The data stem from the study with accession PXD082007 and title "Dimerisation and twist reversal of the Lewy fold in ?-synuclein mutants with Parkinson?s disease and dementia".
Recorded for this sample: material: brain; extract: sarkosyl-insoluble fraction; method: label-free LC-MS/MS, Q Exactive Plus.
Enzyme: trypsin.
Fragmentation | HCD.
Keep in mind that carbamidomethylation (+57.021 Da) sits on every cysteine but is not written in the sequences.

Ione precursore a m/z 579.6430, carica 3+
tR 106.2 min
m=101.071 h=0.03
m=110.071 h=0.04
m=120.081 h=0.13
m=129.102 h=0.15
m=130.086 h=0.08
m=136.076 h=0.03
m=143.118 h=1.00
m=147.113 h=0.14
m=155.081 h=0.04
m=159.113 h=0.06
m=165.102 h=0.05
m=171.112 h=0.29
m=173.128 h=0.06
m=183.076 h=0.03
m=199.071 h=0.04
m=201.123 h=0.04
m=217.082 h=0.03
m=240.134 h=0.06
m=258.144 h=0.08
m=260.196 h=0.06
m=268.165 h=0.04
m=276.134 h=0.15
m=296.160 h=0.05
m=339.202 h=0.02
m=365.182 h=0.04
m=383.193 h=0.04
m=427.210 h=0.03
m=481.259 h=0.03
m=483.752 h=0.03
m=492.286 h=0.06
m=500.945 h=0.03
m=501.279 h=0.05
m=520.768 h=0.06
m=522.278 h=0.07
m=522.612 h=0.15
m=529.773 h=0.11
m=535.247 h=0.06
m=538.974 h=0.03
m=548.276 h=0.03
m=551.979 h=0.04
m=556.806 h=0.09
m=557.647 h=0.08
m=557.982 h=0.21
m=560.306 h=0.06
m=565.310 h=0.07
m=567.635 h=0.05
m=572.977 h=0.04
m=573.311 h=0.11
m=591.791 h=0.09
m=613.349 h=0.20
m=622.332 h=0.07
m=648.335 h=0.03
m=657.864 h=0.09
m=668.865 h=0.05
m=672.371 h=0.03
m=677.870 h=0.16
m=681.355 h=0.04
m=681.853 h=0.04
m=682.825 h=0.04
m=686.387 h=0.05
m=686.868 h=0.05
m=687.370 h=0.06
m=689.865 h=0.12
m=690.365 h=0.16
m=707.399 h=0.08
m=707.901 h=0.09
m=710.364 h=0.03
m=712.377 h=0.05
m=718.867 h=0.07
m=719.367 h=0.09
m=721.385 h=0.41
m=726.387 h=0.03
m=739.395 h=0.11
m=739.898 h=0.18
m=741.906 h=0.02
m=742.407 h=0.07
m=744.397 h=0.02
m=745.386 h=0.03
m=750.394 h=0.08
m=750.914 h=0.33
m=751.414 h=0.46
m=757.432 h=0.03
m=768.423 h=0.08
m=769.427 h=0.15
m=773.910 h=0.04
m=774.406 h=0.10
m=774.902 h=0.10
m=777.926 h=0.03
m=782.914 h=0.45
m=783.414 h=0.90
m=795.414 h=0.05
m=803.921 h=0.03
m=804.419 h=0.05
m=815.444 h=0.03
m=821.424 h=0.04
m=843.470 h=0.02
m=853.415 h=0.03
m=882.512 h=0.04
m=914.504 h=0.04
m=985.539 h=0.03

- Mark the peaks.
  y1 +K	147.113
y2 +I	260.196
y7	882.512
y8++ +T	492.286
y9++ +E	556.806
y10++ +I	613.349
y11++ +E	677.870
y12++ +S	721.385
y12+++	481.259
y13++ +L	777.926
b2 +[-17.0265]-QA	183.076
b3 +L	296.160
b4 +S	383.193
b12++	682.825
y1-H2O	129.102
y1-NH3	130.086
y11-H2O++	668.865
y12-H2O++	712.377
b4-H2O	365.182
a2	155.081
a3	268.165
Q immonium	101.071
H immonium	110.071

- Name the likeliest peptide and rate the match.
  [-17.0265]-QALSEIETRHSEIIK
Est. probability: 99%
Competing matches: -